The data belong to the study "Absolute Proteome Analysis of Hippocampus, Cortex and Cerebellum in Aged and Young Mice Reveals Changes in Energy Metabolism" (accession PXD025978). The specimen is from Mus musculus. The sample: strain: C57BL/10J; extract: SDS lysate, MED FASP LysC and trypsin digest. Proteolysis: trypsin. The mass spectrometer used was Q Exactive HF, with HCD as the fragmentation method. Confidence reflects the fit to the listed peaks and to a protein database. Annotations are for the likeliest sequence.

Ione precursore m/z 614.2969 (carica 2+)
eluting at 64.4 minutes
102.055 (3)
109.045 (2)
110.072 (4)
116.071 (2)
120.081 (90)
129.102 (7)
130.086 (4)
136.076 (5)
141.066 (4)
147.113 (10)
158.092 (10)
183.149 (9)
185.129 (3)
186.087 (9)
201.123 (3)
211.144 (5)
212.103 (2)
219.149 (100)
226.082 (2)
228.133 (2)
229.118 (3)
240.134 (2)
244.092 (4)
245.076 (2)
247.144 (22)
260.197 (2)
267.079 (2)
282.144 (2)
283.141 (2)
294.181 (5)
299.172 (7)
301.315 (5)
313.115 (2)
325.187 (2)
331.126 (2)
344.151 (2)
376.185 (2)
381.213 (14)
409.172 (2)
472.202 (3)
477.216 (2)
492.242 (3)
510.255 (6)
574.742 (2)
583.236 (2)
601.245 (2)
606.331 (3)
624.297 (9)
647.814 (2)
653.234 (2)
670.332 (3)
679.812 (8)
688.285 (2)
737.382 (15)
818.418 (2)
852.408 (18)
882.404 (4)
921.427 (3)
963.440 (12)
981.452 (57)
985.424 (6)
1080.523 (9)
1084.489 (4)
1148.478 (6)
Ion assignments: 147.113 is y1 +K | 294.181 is y2 +F | 381.213 is y3 +S | 510.255 is y4 +E | 624.297 is y5 +N | 737.382 is y6 +L | 852.408 is y7 +D | 981.452 is y8 +E | 1080.523 is y9 +V | 247.144 is b2 +FV | 376.185 is b3 +E | 129.102 is y1-H2O | 130.086 is y1-NH3 | 492.242 is y4-H2O | 963.440 is y8-H2O | 219.149 is a2 | 201.123 is int(VE-CO) | 226.082 is int(NE-H2O) | 228.133 is int(LN) | 229.118 is int(VE) | 244.092 is int(NE) | 245.076 is int(ED) | 313.115 is int(NES-H2O) | 331.126 is int(NES) | 472.202 is int(EDLN) | 102.055 is imm. E | 120.081 is imm. F
Best match: FVEDLNESFK
Match confidence: 0.99
Mass error: -2.2 ppm; Share of listed intensity explained: 75%; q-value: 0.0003; From protein: Protein disulfide-isomerase TMX3 (Tmx3, Q8BXZ1); Position in protein: 30-39; Taxon: Mus musculus; Observed mass: 1226.579 Da